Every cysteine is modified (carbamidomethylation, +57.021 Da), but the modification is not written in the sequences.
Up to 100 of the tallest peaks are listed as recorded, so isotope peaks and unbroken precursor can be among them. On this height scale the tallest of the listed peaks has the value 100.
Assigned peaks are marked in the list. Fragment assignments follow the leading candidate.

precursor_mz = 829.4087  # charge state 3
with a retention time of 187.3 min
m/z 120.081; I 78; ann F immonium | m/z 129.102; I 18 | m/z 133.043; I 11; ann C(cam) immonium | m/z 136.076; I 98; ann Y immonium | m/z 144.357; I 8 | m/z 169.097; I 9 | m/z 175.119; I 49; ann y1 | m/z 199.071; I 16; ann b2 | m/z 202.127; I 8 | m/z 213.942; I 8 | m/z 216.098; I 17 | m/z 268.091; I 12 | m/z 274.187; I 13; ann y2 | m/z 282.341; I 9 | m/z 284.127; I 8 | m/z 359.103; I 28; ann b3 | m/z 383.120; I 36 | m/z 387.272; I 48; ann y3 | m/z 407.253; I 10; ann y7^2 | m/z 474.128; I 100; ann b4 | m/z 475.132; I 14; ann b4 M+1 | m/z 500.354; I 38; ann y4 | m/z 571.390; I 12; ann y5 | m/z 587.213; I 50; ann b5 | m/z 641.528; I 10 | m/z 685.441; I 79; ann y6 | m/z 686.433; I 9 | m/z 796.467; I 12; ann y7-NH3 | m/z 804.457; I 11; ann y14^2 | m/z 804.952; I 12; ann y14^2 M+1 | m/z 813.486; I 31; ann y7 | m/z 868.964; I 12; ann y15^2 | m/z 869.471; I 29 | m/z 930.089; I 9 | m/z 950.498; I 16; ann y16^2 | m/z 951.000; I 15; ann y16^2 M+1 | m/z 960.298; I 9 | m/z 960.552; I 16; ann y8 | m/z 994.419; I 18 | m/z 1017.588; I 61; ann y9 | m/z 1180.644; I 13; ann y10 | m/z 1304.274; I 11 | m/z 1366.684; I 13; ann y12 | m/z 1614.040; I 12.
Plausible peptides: {"TN(-17.03)CDLYEKLGEYGFQNAILVR": "70%"}

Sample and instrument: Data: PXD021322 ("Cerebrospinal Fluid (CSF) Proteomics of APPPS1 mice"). Sample origin: Mus musculus. Experimental condition: material: cerebrospinal fluid; time: adult. The enzyme used for digestion was trypsin. MS instrument: Q Exactive | fragmentation: HCD.